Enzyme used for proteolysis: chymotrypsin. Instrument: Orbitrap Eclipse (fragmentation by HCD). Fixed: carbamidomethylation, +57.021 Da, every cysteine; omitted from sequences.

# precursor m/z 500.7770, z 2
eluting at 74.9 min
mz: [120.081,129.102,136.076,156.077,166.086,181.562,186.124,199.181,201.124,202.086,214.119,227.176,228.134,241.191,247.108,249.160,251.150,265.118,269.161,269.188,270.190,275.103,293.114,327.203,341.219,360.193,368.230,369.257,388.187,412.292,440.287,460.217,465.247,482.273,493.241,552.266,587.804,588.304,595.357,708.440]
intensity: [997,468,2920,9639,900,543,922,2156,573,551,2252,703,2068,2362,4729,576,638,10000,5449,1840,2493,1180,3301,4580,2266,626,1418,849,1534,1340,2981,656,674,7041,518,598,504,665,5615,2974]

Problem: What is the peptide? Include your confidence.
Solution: EYLINVIH
Confidence: 99%

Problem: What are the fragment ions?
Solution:
136.076 → imm(Y)
156.077 → y1
186.124 → int. NV-CO
199.181 → int. LI-CO
214.119 → int. NV
227.176 → int. LI
228.134 → int. IN
251.150 → y2-H2O
265.118 → a2
269.161 → y2
275.103 → b2-H2O
293.114 → b2
327.203 → int. INV
341.219 → int. LIN
368.230 → y3
388.187 → b3-H2O
440.287 → int. LINV
465.247 → y4-NH3
482.273 → y4
595.357 → y5
708.440 → y6

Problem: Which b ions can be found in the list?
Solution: b2.